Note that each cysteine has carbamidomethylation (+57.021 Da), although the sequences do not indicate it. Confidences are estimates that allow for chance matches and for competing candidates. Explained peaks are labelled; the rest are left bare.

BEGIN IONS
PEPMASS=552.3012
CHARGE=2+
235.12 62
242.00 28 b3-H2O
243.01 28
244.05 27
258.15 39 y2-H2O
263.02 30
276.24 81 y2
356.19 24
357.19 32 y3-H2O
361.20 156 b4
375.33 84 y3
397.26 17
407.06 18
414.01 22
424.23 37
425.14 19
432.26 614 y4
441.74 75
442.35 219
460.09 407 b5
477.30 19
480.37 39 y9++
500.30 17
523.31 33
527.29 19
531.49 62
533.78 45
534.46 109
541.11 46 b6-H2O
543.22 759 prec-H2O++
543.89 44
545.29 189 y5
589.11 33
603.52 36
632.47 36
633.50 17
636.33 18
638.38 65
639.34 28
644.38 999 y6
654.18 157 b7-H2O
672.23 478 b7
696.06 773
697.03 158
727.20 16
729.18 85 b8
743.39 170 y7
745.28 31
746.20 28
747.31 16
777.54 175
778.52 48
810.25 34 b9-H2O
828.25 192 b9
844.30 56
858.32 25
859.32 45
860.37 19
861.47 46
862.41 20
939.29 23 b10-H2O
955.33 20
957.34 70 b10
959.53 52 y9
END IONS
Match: GSDTVVLGVEK (prob. 0.99)
Calculated mass: 1102.5870 Da; Precursor error: +0.8 ppm; Intensity explained: 64%; Backbone bonds with an ion: 8 of 10; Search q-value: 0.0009; Protein: Proteasome subunit alpha type-7-B (PAD1, Q0J006); Residues: 38-48; Taxon: Oryza sativa; Measured neutral mass: 1102.588 Da; Order not fixed by the main ion series: G1-S2, D3-T4

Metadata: The origin of the sample is Oryza sativa. Sample details: material: undifferentiated cultured cells; extract: tryptic digest; fraction: SCX fraction 2. Protein digestion was performed with trypsin. Run on LTQ Orbitrap. Expect fragment mass errors of up to 0.5 m/z.